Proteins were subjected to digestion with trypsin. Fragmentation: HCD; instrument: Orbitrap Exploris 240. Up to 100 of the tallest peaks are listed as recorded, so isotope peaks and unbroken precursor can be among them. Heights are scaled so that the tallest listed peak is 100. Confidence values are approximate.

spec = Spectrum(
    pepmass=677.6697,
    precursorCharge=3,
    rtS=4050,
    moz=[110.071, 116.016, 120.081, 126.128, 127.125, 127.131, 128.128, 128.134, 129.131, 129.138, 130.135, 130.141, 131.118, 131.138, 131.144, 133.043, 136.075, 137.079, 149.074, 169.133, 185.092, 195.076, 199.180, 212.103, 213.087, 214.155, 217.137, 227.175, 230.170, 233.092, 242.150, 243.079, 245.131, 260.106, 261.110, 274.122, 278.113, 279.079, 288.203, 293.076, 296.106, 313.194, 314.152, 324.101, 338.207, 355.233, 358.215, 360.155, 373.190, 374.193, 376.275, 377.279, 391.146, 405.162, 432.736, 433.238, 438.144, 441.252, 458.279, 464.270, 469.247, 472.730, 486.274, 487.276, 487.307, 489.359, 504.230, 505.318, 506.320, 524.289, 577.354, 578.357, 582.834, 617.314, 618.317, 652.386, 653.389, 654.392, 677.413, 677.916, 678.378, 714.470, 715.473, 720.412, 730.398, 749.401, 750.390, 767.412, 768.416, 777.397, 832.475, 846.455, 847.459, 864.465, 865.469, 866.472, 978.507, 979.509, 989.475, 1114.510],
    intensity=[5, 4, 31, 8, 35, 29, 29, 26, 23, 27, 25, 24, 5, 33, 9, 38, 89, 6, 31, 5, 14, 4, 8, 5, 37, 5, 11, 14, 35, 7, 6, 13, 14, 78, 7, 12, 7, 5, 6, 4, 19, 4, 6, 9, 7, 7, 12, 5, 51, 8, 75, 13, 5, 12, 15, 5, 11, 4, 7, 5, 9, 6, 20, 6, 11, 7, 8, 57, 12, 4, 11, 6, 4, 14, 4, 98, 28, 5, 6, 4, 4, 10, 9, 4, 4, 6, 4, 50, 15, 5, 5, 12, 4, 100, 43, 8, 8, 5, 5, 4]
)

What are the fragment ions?
376.275 = y1 +K[+229.1629], 505.318 = y2 +E, 652.386 = y3 +F, 767.412 = y4 +D, 864.465 = y5 +P, 432.736 = y5(2+), 978.507 = y6 +N, 260.106 = b2 +MQ, 373.190 = b3 +L, 486.274 = b4 +I, 617.314 = b5 +M, 730.398 = b6 +L, 487.307 = y2-18, 749.401 = y4-18, 750.390 = y4-17, 846.455 = y5-18, 243.079 = b2-17, 469.247 = b4-17, 458.279 = a4, 185.092 = PD-28 internal, 199.180 = LI-28 internal, 212.103 = NP internal, 213.087 = PD internal, 214.155 = QL-28 internal, 217.137 = IM-28 internal, 227.175 = LI internal, 242.150 = QL internal, 245.131 = IM internal, 274.122 = LC[+57.0215] internal, 278.113 = YN internal, 296.106 = C[+57.0215]Y-28 internal, 324.101 = C[+57.0215]Y internal, 355.233 = QLI internal, 358.215 = LIM internal, 360.155 = PDF internal, 405.162 = MLC[+57.0215] internal, 438.144 = C[+57.0215]YN internal, 120.081 = Imm-F, 133.043 = Imm-C(cam), 136.075 = Imm-Y, 230.170 = whole tag, 126.128 = reporter ion, 127.125 = reporter ion, 127.131 = reporter ion, 128.128 = reporter ion, 128.134 = reporter ion, 129.131 = reporter ion, 129.138 = reporter ion, 130.135 = reporter ion, 130.141 = reporter ion, 131.138 = reporter ion, 131.144 = reporter ion, 137.079 = Imm-Y iso1, 261.110 = b2 iso1, 374.193 = b3 iso1, 377.279 = y1 iso1, 433.238 = y5(2+) iso1, 487.276 = b4 iso1, 506.320 = y2 iso1, 618.317 = b5 iso1, 653.389 = y3 iso1, 654.392 = y3 iso2, 768.416 = y4 iso1, 847.459 = y5-18 iso1, 865.469 = y5 iso1, 866.472 = y5 iso2, 979.509 = y6 iso1

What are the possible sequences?
MQLIMLC[+57.0215]YNPDFEK[+229.1629] (prob. 99%)